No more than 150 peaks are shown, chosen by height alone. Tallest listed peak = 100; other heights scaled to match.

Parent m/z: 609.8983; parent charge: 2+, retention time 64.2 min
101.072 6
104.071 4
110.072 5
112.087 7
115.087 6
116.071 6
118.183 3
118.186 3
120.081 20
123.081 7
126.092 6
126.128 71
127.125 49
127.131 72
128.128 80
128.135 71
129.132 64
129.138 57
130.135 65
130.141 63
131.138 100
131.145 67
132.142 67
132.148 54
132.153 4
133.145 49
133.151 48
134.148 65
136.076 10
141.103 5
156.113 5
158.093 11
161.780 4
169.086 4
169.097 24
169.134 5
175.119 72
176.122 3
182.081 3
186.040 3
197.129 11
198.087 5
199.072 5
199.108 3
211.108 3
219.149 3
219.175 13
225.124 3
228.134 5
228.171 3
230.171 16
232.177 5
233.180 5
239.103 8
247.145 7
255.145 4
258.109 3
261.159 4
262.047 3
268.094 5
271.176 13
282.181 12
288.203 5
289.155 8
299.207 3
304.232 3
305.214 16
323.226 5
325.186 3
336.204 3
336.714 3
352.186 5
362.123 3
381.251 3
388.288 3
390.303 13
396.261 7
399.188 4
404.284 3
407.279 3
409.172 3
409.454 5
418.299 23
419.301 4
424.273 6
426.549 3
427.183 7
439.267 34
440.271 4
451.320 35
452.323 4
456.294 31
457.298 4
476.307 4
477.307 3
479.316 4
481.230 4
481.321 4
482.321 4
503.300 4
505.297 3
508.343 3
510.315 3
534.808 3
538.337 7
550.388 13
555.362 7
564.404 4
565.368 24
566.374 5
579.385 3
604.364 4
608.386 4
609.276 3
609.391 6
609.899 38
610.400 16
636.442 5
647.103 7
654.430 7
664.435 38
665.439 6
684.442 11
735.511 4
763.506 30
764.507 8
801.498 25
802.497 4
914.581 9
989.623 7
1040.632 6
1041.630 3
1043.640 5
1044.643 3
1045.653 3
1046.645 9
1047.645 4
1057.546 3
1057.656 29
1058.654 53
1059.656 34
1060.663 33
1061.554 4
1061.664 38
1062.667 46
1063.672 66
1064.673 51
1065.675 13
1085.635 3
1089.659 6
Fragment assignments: 175.12 -> y1; 288.20 -> y2; 456.29 -> y4; 555.36 -> y5; 654.43 -> y6; 801.50 -> y7; 418.30 -> b1; 565.37 -> b2; 664.44 -> b3; 763.51 -> b4; 158.09 -> y1-NH3; 271.18 -> y2-NH3; 439.27 -> y4-NH3; 538.34 -> y5-NH3; 390.30 -> a1; 636.44 -> a3; 735.51 -> a4; 609.90 -> precursor 2+; 282.18 -> int(PAL); 381.25 -> int(VPAL); 112.09 -> imm. R-NH3; 120.08 -> imm. F; 305.21 -> cleaved tag; 126.13 -> tag reporter; 127.13 -> tag reporter; 127.13 -> tag reporter; 128.13 -> tag reporter; 128.14 -> tag reporter; 129.13 -> tag reporter; 129.14 -> tag reporter; 130.14 -> tag reporter; 130.14 -> tag reporter; 131.14 -> tag reporter; 131.15 -> tag reporter; 132.14 -> tag reporter; 132.15 -> tag reporter; 132.15 -> tag reporter; 133.15 -> tag reporter; 133.15 -> tag reporter; 134.15 -> tag reporter; 176.12 -> y1 iso1; 419.30 -> b1 iso1; 440.27 -> y4-NH3 iso1; 457.30 -> y4 iso1; 566.37 -> b2 iso1; 610.40 -> precursor 2+ iso1; 665.44 -> b3 iso1; 764.51 -> b4 iso1; 802.50 -> y7 iso1
Possible peptides:
1. [+304.2071]-LFVVPALR 99%
Modified residues: a TMTpro tag on the N-terminus; Calculated mass: 1217.7821 Da; Precursor error: -0.0 ppm; Cleavages seen: 6 of 7; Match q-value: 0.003; Source protein: Gephyrin (GPHN, Q9NQX3); Protein's organism: Homo sapiens; Measured neutral mass: 1217.782 Da; Stretches of unproven order: P5-A6

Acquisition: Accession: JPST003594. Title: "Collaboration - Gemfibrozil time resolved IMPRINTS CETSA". The sample analysed here came from Homo sapiens. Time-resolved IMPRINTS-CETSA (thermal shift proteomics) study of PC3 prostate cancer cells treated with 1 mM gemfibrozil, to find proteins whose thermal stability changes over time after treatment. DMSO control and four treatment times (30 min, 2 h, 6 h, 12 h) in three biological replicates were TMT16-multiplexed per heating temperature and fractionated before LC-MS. Experimental condition: strain: PC3; fraction: 5. Digestion protease: trypsin. Fragmentation by HCD; spectra measured on Q Exactive.